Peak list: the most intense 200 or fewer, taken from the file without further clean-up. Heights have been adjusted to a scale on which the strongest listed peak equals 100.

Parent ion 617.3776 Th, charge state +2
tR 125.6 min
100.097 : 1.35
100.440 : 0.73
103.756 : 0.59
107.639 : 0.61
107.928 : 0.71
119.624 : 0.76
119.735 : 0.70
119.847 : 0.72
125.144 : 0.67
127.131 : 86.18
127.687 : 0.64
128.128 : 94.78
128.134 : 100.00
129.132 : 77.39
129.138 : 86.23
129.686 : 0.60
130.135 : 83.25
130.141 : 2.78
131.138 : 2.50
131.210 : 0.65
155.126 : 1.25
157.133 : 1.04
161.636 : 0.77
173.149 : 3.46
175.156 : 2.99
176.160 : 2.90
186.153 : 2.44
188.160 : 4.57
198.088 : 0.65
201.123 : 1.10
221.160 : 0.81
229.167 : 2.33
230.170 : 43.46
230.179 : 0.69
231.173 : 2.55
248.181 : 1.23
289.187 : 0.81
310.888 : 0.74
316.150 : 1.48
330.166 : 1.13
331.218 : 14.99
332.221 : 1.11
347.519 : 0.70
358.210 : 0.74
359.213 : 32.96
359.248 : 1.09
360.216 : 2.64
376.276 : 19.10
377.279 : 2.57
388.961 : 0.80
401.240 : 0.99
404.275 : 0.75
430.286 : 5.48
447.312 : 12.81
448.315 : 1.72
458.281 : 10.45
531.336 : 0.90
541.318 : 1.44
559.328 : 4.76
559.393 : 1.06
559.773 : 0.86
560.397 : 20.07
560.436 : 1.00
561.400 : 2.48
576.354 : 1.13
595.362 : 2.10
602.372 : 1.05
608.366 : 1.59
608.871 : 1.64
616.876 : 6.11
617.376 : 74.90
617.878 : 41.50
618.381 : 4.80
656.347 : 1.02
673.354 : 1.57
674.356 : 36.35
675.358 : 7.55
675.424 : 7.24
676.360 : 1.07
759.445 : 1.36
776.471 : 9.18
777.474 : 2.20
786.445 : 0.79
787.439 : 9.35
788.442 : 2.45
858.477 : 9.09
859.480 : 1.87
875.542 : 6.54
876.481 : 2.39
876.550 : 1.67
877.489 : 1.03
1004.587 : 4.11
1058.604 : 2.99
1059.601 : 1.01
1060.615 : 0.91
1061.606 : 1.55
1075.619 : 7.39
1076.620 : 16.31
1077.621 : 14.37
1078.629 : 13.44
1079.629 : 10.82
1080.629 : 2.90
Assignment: (tmt)-EVTDLAK(tmt) (high, 99%)
Modifications: a TMT 6/10/11-plex tag on the N-terminus and a TMT 6/10/11-plex tag on K7 | Precursor mass error: +2.0 ppm | Backbone bonds with an ion: 6 of 6 | Taxon: Oryctolagus cuniculus | Observed mass: 1232.741 Da | Order taken from the database: none
Fragment assignments:
128.134,reporter
128.128,reporter
129.138,reporter
127.131,reporter
130.135,reporter
129.132,reporter
617.376,parent^2+
230.170,intact tag
617.878,parent^2+ isotope
674.356,b4
359.213,b1
560.397,y3
376.276,y1
331.218,a1
447.312,y2
458.281,b2
787.439,b5
776.471,y5
858.477,b6
675.358,b4 isotope
675.424,y4
875.542,y6
430.286,a2
618.381,parent^2+ 2nd isotope
559.328,b3
130.141,reporter
360.216,b1 isotope
377.279,y1 isotope
231.173,intact tag isotope
131.138,reporter
561.400,y3 isotope
788.442,b5 isotope
777.474,y5 isotope
859.480,b6 isotope
448.315,y2 isotope
876.550,y6 isotope
608.871,parent-18^2+ isotope
608.366,parent-18^2+
316.150,VTD internal
541.318,b3-18
759.445,y5-17
330.166,TDL internal
332.221,a1 isotope
201.123,VT internal
359.248,y1-17
676.360,b4 2nd isotope
656.347,b4-18
531.336,a3

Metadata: The sample was sourced from Oryctolagus cuniculus. The study tests whether microflow LC-MS/MS can replace nanoflow LC-MS/MS for deep TMT-based proteomics, applied to rabbit left ventricular myocardium from severe daunorubicin-induced cardiomyopathy. Three daunorubicin-treated and three saline control rabbits were TMT-labelled, pooled, and analysed after 1D or 2D (high-pH fractionation) separation. Recorded for this sample: strain: New Zealand White; material: left ventricular myocardium; tmt channels: daunorubicin-treated and saline control, 3 animals each. For digestion, trypsin was used. Instrument: Q Exactive, HCD.